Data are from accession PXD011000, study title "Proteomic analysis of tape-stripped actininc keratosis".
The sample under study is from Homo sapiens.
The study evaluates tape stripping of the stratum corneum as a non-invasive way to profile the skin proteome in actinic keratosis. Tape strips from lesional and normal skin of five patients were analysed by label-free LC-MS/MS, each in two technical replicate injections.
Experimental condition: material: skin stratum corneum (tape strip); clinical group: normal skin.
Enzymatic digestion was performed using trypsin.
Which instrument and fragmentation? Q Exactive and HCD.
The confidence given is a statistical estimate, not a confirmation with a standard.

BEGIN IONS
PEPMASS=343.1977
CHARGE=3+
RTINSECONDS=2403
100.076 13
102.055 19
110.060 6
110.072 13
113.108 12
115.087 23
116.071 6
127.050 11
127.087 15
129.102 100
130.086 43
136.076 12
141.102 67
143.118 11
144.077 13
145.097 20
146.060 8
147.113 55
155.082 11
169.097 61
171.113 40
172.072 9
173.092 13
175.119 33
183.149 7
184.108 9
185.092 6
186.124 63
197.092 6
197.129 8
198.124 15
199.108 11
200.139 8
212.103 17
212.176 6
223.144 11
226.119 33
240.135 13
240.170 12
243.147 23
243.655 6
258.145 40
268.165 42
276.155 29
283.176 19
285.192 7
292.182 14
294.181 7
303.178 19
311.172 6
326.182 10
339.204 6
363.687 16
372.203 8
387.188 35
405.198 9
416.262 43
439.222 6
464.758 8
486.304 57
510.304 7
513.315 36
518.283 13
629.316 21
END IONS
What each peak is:
147.113  y1
276.155  y2
405.198  y3
518.283  y4
372.203  y6^2+
285.192  b2
510.304  b4
130.086  y1-NH3
258.145  y2-H2O
387.188  y3-H2O
629.316  y5-NH3
363.687  y6-NH3^2+
268.165  b2-NH3
129.102  a1
339.204  PQL internal
102.055  immonium E
Proposed peptide: [+57.0215]-VKPQLEEK
Conf.: 65%
Next best: VK[+57.0215]PQLEEK (25%)
Source protein: Cystatin-A (CSTA, P01040)
Residues: 23-30
Protein's organism: Homo sapiens
Observed mass: 1026.571 Da